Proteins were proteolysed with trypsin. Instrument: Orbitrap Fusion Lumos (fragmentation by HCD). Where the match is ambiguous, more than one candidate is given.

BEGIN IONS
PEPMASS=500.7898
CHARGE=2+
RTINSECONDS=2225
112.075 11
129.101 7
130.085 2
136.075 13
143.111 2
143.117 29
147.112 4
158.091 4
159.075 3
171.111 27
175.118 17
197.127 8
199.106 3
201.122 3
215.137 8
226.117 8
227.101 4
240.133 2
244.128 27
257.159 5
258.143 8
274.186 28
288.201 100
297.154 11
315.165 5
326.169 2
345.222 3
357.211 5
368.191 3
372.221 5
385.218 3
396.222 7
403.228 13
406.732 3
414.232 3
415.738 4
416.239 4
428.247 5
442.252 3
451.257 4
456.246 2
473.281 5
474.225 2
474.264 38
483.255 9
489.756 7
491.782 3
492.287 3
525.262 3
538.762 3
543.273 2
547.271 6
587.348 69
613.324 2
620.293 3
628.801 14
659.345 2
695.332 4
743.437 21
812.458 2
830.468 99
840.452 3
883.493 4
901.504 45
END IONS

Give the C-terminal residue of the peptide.
Arginine [R].

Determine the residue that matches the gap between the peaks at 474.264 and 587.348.
Gap 113.084: leucine or isoleucine (L/I), residue mass 113.084.

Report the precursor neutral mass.
First m/z − 1.00728, then × 2: 999.565 Da.

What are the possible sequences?
1. VASK(+27.99)LADLR (confidence 90%)

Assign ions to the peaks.
a2 143.12
y1-NH3 158.09
internal AS 159.08
b2 171.11
y1 175.12
b4-NH3++ 199.11
internal SK(+27.99)-H2O 226.12
b3-H2O 240.13
internal SK(+27.99) 244.13
b3 258.14
y2 288.20
internal ASK(+27.99)-H2O 297.15
internal ASK(+27.99) 315.17
internal SK(+27.99)L 357.21
y6++ 372.22
y3-H2O 385.22
b4-H2O 396.22
y3 403.23
y7-H2O++ 406.73
b4 414.23
y7++ 415.74
y7++ isotope 416.24
internal ASK(+27.99)L 428.25
y8-H2O++ 442.25
y8++ 451.26
internal K(+27.99)LAD 456.25
y4 474.26
p-H2O++ 491.78
p-H2O++ isotope 492.29
y5 587.35
y6 743.44
y7-H2O 812.46
y7 830.47
y8-H2O 883.49
y8 901.50

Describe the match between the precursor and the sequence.
The calculated m/z is 500.7929, so the error is -6.2 ppm.